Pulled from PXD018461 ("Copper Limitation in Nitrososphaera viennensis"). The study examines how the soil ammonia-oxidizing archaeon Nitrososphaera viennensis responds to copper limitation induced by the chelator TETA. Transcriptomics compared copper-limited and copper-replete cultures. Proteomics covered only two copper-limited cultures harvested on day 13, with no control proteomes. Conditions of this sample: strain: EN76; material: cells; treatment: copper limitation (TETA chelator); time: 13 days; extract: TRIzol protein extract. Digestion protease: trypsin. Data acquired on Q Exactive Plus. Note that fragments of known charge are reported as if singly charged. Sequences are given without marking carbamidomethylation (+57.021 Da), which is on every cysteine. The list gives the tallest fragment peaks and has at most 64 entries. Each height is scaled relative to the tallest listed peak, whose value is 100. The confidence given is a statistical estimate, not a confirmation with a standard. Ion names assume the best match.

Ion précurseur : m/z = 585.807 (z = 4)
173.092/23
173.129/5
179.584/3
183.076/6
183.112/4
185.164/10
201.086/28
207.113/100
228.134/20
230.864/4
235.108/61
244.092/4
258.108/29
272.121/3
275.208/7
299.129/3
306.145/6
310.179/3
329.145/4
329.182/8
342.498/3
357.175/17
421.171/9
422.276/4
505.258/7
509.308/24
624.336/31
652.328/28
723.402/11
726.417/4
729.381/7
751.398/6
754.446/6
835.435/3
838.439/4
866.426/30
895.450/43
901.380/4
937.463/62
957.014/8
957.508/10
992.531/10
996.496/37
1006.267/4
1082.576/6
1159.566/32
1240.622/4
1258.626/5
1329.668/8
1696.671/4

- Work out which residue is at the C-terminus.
  K, lysine.

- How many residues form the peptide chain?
  Peptide length = 23 residues.

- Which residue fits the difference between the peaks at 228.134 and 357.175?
  Taking the difference yields 129.041, in agreement with glutamate (E), residue mass 129.043.

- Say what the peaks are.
  275.208 -> y2 +KK; 422.276 -> y3 +F; 509.308 -> y4 +S; 624.336 -> y5 +D; 723.402 -> y6 +V; 838.439 -> y7 +D; 895.450 -> y8 +G; 996.496 -> y9 +T; 1159.566 -> y10 +Y; 1258.626 -> y11 +V; 1329.668 -> y12 +A; 729.381 -> y13++ +K; 957.014 -> y18++; 992.531 -> y19++ +A; 228.134 -> b3 +VGA; 357.175 -> b4 +E; 1082.576 -> b12; 1240.622 -> y11-H2O; 329.182 -> a4; 244.092 -> internal GAD; 258.108 -> internal GAE; 272.121 -> internal AEA; 329.145 -> internal GAEA; 957.508 -> y18++ M+1

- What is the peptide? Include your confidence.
  VGAEAGADIVKAVYTGDVDSFKK
ID confidence: 0.99
Other possibilities: -